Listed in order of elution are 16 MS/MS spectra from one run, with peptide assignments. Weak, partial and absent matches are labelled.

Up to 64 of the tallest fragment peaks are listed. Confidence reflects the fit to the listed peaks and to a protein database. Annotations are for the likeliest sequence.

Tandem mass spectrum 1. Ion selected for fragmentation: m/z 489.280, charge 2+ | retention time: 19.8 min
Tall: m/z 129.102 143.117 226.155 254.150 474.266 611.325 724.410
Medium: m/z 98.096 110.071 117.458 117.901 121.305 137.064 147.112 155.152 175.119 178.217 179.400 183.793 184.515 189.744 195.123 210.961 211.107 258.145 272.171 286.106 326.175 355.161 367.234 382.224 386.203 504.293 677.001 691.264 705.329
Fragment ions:
b2 254.150
y6 724.410
y1-H2O 129.102
y5 611.325
a2 226.155
y4 474.266
b4 504.293
y1 147.112
y3-NH3 386.203
y2-NH3 258.145
b3 367.234
a1 98.096
imm(H) 110.071
Match: (+26.02)-VQIHAQQK (90%)
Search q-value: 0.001; Protein: Polyribonucleotide nucleotidyltransferase (pnp, A5FJZ1)

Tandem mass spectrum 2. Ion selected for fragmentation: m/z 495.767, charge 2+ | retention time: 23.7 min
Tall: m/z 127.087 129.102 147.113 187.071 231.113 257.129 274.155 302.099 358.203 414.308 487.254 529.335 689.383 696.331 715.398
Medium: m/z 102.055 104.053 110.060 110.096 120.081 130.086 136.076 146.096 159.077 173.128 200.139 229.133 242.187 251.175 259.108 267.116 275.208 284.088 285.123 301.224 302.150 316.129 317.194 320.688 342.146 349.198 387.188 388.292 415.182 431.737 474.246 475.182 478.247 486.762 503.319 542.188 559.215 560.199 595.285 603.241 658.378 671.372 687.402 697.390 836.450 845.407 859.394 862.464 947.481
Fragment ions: no ion series assigned
Match: unknown

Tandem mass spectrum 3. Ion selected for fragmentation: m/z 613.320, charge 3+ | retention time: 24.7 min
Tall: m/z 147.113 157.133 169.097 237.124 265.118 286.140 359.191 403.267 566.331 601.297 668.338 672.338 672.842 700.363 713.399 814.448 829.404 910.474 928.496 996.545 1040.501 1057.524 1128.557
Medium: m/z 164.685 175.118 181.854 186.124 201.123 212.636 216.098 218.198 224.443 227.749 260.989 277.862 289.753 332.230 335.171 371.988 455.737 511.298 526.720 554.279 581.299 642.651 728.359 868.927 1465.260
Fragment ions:
y9 1057.524
b6 668.338
y5 566.331
y6 713.399
y4 403.267
y7 814.448
y8 928.496
b2 169.097
y1 147.113
y9-NH3 1040.501
b8 910.474
b8 2+ 455.737
y3 332.230
b10-H2O 2+ 554.279
int(NT) 216.098
int(GK) 186.124
Match: (+26.02)-AANKQEIENTFYAGKK (85%); alternatively something unlisted (15%)
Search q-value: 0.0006; Protein: YD repeat protein (Fjoh_0606, A5FMC0)

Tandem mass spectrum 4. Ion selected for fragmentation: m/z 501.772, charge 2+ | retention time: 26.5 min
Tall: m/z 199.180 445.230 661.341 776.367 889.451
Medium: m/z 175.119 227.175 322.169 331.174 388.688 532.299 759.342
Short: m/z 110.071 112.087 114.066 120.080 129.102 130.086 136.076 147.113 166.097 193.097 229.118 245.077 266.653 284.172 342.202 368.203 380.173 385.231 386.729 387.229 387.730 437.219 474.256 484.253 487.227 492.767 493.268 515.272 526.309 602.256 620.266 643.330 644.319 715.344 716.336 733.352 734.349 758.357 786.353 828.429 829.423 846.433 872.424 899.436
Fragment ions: no ion series assigned
Match: unassigned

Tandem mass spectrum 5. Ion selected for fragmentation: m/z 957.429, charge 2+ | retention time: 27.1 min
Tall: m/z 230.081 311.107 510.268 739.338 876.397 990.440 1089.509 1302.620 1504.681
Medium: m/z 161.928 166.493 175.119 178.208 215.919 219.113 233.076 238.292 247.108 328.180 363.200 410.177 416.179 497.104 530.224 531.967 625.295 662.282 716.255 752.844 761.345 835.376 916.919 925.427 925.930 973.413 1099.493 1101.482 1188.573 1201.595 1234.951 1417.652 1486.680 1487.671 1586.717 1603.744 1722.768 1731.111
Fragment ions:
y9 1089.509
y8 990.440
y7 876.397
y4 510.268
b2 311.107
y13 1504.681
y11 1302.620
y6 739.338
b2-CH4SO 247.108
parent-CH4SO 2+ isotope 925.930
y10 1188.573
y8-NH3 973.413
parent-CH4SO 2+ 925.427
y5 625.295
y14 1603.744
y12 1417.652
y13 2+ 752.844
y3 363.200
int(VSN(+0.98)N) 416.179
b6-CH4SO 662.282
y13-H2O isotope 1487.671
y1 175.119
b3 410.177
y13-H2O 1486.680
y14-NH3 1586.717
b7-CH4SO 761.345
Match: YM(+15.99)VSN(+0.98)NVVNHNDFTSR (98%)
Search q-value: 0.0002; Protein: Allergen V5/Tpx-1 family protein (Fjoh_4541, A5FB75)

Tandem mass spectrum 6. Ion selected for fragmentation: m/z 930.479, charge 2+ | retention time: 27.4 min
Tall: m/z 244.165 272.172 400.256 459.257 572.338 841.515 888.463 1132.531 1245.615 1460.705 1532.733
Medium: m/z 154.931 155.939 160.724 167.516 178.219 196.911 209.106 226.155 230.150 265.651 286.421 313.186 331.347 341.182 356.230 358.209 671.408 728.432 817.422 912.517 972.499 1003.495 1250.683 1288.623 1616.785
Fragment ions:
y2 244.165
y10 1132.531
y11 1245.615
y13 1460.705
y4 459.257
y8 888.463
y5 572.338
b4 400.256
y3-NH3 341.182
b7 728.432
y3 358.209
y2-H2O 226.155
b15 1616.785
b9 972.499
b12 1288.623
y9 1003.495
y6 671.408
b2 230.150
Match: KTVASQIEN(+0.98)GC(+57.02)VLTNPK (99%)
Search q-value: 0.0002; Protein: PKD domain containing protein (Fjoh_0603, A5FMD3)

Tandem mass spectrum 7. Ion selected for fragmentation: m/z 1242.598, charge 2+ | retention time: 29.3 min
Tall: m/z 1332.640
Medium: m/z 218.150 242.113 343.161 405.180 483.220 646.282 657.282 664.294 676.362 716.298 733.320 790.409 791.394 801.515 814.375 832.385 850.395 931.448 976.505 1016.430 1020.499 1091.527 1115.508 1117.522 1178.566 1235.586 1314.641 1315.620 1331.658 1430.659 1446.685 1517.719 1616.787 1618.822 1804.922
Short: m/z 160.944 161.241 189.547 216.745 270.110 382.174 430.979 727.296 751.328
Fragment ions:
y14 1332.640
y16 1517.719
y15 1446.685
y17 1616.787
y8 790.409
b7-H2O 664.294
y7 676.362
y14-NH3 1315.620
y10 976.505
y13 1235.586
b9-H2O 850.395
b11-H2O 1020.499
y2 218.150
y12 1178.566
y11 1091.527
b4-H2O 343.161
b3-H2O 242.113
b8-H2O 751.328
Match: GTTTGTYSVVANPGSN(+0.98)SVNSSANVAK (85%); alternatively something unlisted (15%)
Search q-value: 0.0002; Protein: Candidate beta-1,3-glucanase Glycoside hydrolase family 16 (Fjoh_4177, A5FC91)

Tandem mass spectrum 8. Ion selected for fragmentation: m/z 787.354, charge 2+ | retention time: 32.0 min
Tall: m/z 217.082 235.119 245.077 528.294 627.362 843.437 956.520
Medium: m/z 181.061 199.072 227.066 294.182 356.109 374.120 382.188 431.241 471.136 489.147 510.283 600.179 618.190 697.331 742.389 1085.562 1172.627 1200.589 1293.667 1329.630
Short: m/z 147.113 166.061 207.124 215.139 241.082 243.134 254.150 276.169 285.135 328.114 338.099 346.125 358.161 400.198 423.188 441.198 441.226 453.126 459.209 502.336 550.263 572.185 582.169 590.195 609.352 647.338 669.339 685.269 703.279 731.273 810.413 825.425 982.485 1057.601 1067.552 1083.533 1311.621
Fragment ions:
y4 528.294
y7 843.437
b2 245.077
a2 217.082
y8 956.520
int(PH) 235.119
y5 627.362
b3 374.120
y10 1200.589
b5 618.190
b4 489.147
y6 742.389
y3 431.241
b3-H2O 356.109
y2 294.182
y9 1085.562
b4-H2O 471.136
y11 1329.630
b2-H2O 227.066
b5-H2O 600.179
int(PHF) 382.188
y4-H2O 510.283
int(PH-CO) 207.124
y9-H2O 1067.552
int(HF) 285.135
a5 590.195
int(DEI) 358.161
b6 731.273
y7-H2O 825.425
int(DEIT) 459.209
int(IT) 215.139
y1 147.113
a6 703.279
y11-H2O 1311.621
a3 346.125
y2-H2O 276.169
int(EI) 243.134
Match: DEEDEITDVPHFK (99%)
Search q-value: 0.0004; Protein: Secretion system C-terminal sorting domain-containing protein (Fjoh_3296, A5FEQ3)

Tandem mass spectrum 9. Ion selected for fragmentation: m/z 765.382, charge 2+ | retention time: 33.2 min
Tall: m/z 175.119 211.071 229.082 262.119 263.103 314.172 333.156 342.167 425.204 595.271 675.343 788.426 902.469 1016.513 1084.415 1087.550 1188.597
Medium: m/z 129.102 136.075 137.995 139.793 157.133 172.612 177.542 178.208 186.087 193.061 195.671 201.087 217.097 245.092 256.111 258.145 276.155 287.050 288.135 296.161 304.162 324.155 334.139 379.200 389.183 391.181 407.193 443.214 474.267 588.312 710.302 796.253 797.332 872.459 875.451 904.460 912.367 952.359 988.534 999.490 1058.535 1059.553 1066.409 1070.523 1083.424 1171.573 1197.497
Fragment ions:
y6 675.343
y9 1016.513
y10 1087.550
b4-H2O 425.204
b2 229.082
y11 1188.597
y7 788.426
y8 902.469
b2-H2O 211.071
a3 314.172
y1 175.119
b3 342.167
y11-NH3 1171.573
y10-NH3 1070.523
y4 474.267
b3-H2O 324.155
y5 588.312
y2 304.162
a2 201.087
y9-NH3 999.490
b4 443.214
int(AN) 186.087
Match: (+42.01)-EGLTANNISNGIER (80%); alternatively something unlisted (20%)

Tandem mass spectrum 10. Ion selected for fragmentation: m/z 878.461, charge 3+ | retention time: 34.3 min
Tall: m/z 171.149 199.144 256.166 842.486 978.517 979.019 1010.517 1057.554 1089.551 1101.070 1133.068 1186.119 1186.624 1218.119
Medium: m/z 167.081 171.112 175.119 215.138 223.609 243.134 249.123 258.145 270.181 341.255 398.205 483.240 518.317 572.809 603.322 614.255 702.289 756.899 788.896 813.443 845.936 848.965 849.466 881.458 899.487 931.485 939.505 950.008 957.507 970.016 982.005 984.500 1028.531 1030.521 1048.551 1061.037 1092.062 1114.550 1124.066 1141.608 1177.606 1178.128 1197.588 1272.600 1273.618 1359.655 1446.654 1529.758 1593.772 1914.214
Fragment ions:
y8 842.486
b3 256.166
y24-CH4SO 2+ isotope 1186.624
y22-CH4SO 2+ 1101.070
a2 171.149
y22 2+ 1133.068
y19-CH4SO 2+ isotope 979.019
y24-CH4SO 2+ 1186.119
y21-CH4SO 2+ 1057.554
y24 2+ 1218.119
b2 199.144
y19 2+ 1010.517
y19-CH4SO 2+ 978.517
y21 2+ 1089.551
y17 2+ 931.485
y20 2+ 1061.037
y9 957.507
y18-CH4SO 2+ 950.008
y18 2+ 982.005
y14-CH4SO 2+ 756.899
y22-H2O 2+ 1124.066
int(LT) 215.138
y17-CH4SO 2+ 899.487
int(VGL) 270.181
y1 175.119
int(GLS) 258.145
y14 2+ 788.896
int(GL) 171.112
Match: VVGLSGTGTTALTTNM(+15.99)RN(+0.98)GLQAAINR (85%); alternatively something unlisted (15%)
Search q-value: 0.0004; Protein: Peptidase family M57 (Fjoh_4241, A5FC16)

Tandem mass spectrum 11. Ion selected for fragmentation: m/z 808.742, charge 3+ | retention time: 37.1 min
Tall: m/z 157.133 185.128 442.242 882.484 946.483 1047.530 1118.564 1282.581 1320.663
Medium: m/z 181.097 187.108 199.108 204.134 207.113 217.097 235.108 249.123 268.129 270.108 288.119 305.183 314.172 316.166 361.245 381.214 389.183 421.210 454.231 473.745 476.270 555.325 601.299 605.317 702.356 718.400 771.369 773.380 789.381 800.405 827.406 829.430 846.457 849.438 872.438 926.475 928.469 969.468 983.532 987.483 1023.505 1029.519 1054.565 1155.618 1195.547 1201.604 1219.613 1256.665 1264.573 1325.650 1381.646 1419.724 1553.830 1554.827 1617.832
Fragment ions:
y8 946.483
a2 157.133
b2 185.128
y8-CH4SO 882.484
y12 1320.663
y9 1047.530
y4 442.242
y10 1118.564
y11 1219.613
y9-CH4SO 983.532
y12-CH4SO 1256.665
y11-CH4SO 1155.618
y15 1617.832
y3 305.183
y8 2+ 473.745
b3 314.172
int(EGT-H2O) 270.108
b10-H2O 987.483
int(PT) 199.108
b8-H2O 789.381
y6 702.356
y8-H2O 928.469
y11-H2O 1201.604
y15-CH4SO isotope 1554.827
b5-H2O 454.231
y2-NH3 187.108
y5 555.325
y2 204.134
int(TF) 249.123
y9-H2O 1029.519
int(EGT) 288.119
b6-H2O 601.299
y15-CH4SO 1553.830
y10-CH4SO 1054.565
int(PT-H2O) 181.097
y13 1419.724
Match: ALEGTFTSPTVTTATPFM(+15.99)IHTGK (99%)
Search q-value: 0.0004; Protein: Hypothetical lipoprotein (Fjoh_5006, A5F9W8)

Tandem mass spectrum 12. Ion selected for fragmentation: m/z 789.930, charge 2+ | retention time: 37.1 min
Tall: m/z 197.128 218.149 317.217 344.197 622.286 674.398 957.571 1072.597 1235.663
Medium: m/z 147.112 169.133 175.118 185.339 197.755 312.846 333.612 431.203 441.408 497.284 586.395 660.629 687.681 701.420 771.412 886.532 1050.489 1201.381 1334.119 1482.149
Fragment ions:
b2 197.128
y11 1072.597
y10 957.571
y2 218.149
b3 344.197
b5 622.286
y12 1235.663
y3 317.217
y1 147.112
y6 586.395
y9 886.532
b10 1050.489
a2 169.133
y7 701.420
Match: (+26.02)-IGFYDAGKDGLVVAK (90%)
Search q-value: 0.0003; Protein: YD repeat protein (Fjoh_0606, A5FMC0)

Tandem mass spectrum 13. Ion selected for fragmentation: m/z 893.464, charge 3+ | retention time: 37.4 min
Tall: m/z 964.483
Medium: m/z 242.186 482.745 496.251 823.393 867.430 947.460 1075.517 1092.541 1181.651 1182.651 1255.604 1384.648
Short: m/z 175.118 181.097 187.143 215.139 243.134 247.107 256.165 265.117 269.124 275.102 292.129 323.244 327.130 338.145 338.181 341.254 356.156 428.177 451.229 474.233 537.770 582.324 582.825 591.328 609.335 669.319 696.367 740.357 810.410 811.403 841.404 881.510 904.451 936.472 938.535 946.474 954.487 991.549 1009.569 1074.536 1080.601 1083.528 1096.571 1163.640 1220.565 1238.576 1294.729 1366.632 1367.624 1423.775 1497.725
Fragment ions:
y9 964.483
y11 1255.604
y10 1092.541
y8 867.430
y4 496.251
y9 2+ 482.745
y12 1384.648
y9-NH3 947.460
y10-NH3 1075.517
b2 242.186
b12 isotope 1182.651
b12 1181.651
b12-H2O 1163.640
y6 696.367
b3 341.254
int(PNN(+0.98)) 327.130
y13-H2O 2+ 740.357
y5 609.335
int(YQ) 292.129
y7 810.410
b11 1080.601
y12-NH3 1367.624
y1 175.118
int(TY-H2O) 247.107
b14 1423.775
b12 2+ 591.328
b13 1294.729
y9-NH3 2+ 474.233
y9-H2O 946.474
y2 338.181
b10 1009.569
b12-H2O 2+ isotope 582.825
y10-H2O 2+ 537.770
int(IE) 243.134
int(TL-CO) 187.143
y11-NH3 1238.576
b12-H2O 2+ 582.324
int(PGN) 269.124
y10-H2O 1074.536
int(TL) 215.139
y13 1497.725
int(PNN(+0.98)T) 428.177
b8 881.510
int(PGNS) 356.156
b3-H2O 323.244
b9 938.535
b10-H2O 991.549
y12-H2O 1366.632
int(TY) 265.117
Match: IKVPNN(+0.98)TLGAATIEYQPGNSIGTYR (50%); alternatively IKVPN(+0.98)NTLGAATIEYQPGNSIGTYR (45%)
The peaks do not settle the modification site.
Protein: YD repeat protein (Fjoh_0606, A5FMC0)

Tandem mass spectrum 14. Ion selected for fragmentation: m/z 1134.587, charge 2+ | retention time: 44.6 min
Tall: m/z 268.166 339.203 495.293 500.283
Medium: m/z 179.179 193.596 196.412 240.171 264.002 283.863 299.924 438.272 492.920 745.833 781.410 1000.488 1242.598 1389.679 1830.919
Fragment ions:
b4 339.203
b3 268.166
y5 500.283
b6 495.293
y9 1000.488
y12 1389.679
b5 438.272
y17 1830.919
a3 240.171
Match: (+26.02)-AGIAVGVDGIFIETHFDPANAK (40%); alternatively something unlisted (60%)

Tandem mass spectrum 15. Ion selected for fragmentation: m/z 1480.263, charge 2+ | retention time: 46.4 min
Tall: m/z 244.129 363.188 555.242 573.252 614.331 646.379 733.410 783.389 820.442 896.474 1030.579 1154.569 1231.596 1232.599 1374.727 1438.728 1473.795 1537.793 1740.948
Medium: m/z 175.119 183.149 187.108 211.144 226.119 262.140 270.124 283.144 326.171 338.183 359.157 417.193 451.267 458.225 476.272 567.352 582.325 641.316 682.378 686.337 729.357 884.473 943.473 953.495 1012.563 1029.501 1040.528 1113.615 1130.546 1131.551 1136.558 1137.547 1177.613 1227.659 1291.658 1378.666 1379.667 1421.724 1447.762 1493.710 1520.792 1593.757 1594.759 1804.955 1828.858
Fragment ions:
y10 1030.579
b5 573.252
b8 896.474
b11 1154.569
y13-CH4SO 1374.727
y8 820.442
y17-CH4SO 1740.948
y14-CH4SO 1473.795
y7 733.410
y13 1438.728
y2-H2O 244.129
b7 783.389
y3 363.188
y6 646.379
y14 1537.793
b5-H2O 555.242
y11-CH4SO 1113.615
y4 476.272
b14 1421.724
y17 1804.955
int(PLLGSN) 582.325
y12-CH4SO 1227.659
b10 1040.528
int(DKD) 359.157
b15 1520.792
b4 458.225
parent-CH4SO 2+ 1447.762
b9 953.495
y12 1291.658
int(DPL) 326.171
int(PL) 211.144
y11 1177.613
y2 262.140
b11-NH3 1137.547
b11-H2O 1136.558
y10-H2O 1012.563
int(PL-CO) 183.149
a2 187.108
Match: DVDKDPLLGSNPAVVFNM(+15.99)PLSSGLLTDK at M+1 (99%)
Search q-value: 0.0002; Protein: LVIVD repeat protein (Fjoh_2960, A5FFN4)

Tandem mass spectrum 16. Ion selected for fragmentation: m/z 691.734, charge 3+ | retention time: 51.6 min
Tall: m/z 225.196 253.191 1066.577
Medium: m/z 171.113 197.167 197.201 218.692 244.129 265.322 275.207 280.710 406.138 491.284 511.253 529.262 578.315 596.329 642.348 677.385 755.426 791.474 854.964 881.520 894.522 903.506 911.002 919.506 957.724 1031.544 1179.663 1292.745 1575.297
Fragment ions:
a2 225.196
b2 253.191
y9 1066.577
y5 578.315
y10 1179.663
y11 1292.745
y2 275.207
y16 2+ 911.002
y8 919.506
int(DK) 244.129
y6 677.385
y4 491.284
b8 894.522
b5 596.329
Match: (+26.02)-ILLDDGKLIFEIVSTDKK (85%); alternatively something unlisted (15%)
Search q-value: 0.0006; Protein: Pyruvate kinase (Fjoh_1141, A5FKV1)

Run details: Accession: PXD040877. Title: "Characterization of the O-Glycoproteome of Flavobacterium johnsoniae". The material is from Flavobacterium johnsoniae UW101. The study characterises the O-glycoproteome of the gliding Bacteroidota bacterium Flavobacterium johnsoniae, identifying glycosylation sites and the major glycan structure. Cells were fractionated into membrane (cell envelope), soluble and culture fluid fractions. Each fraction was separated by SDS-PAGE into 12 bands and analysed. Sample details: strain: UW101; extract: SDS-PAGE gel bands, trypsin digest. Cleavage enzyme: trypsin. Spectrometer: Orbitrap Fusion Lumos.